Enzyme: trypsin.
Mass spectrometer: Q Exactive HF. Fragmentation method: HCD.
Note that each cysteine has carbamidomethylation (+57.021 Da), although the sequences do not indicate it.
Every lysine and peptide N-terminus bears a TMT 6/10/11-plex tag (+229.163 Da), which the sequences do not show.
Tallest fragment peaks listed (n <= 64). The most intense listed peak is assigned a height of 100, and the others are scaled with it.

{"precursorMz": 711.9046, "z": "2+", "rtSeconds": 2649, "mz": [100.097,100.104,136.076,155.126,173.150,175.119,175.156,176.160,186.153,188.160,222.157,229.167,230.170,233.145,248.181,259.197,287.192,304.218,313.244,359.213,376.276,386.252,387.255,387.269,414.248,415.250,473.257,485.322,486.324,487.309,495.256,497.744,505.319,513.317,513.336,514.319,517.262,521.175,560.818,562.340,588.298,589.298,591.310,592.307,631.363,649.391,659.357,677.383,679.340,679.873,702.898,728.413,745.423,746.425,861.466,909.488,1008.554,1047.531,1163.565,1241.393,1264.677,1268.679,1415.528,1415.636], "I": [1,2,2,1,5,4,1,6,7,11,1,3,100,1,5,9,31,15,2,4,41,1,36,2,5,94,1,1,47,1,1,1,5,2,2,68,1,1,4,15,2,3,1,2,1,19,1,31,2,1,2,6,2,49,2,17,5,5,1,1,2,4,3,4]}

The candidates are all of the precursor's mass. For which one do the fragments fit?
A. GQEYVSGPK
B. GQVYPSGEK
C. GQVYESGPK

Best fit: B
b and y ions matched: 5 for A, 12 for B and 9 for C.

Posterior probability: 0.99
Fragment annotation: immonium Y 136.076; cleaved tag 230.170; a1 259.197; b1 287.192; y1 376.276; a2 387.255; b2 415.250; a3 486.324; y2-H2O 487.309; y2 505.319; b3 514.319; y3 562.340; y4-H2O 631.363; a4 649.391; b4 677.383; parent-H2O++ 702.898; y5-H2O 728.413; y5 746.425; b6 861.466; y6 909.488; y7 1008.554; b8 1047.531